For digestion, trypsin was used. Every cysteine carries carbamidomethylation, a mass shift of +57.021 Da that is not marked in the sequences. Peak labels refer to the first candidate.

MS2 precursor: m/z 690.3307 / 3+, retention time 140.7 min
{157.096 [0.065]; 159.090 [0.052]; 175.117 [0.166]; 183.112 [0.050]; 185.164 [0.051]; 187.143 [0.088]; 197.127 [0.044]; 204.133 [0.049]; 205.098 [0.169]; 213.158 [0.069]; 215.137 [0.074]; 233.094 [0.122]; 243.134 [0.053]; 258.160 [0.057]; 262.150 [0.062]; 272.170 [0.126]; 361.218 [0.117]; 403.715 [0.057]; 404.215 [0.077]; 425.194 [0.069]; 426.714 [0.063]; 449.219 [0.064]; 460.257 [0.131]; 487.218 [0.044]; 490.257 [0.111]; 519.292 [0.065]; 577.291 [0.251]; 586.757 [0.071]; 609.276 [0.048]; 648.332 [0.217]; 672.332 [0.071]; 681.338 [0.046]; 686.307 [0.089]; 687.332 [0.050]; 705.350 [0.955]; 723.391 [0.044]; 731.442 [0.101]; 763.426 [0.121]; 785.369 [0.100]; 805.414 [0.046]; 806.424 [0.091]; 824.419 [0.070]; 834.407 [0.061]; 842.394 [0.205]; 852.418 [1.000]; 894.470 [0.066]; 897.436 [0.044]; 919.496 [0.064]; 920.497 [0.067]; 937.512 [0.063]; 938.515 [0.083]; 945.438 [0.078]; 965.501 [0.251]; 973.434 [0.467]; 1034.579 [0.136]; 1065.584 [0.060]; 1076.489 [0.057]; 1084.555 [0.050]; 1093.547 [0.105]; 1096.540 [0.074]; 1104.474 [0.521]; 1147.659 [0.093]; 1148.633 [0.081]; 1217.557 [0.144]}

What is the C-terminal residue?
R = arginine.

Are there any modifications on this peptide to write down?
No modification to report.

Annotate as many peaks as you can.
y1 = 175.117, y2 = 262.150, y3 = 361.218, y4 = 490.257, y5 = 577.291, y6 = 648.332, y7 = 705.350, y8 = 852.418, y8(2+) = 426.714, y9 = 965.501, y10 = 1096.540, b3 = 425.194, b6 = 686.307, b7 = 785.369, b8 = 842.394, b9 = 973.434, b9(2+) = 487.218, b10 = 1104.474, b11 = 1217.557, b11(2+) = 609.276, y7-H2O = 687.332, y8-H2O = 834.407, a9 = 945.438, internal VG = 157.096, internal GF = 205.098, internal MIFG = 449.219, imm. W = 159.090

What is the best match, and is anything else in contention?
* TWHGGFVGMMIFGASEVSR 0.99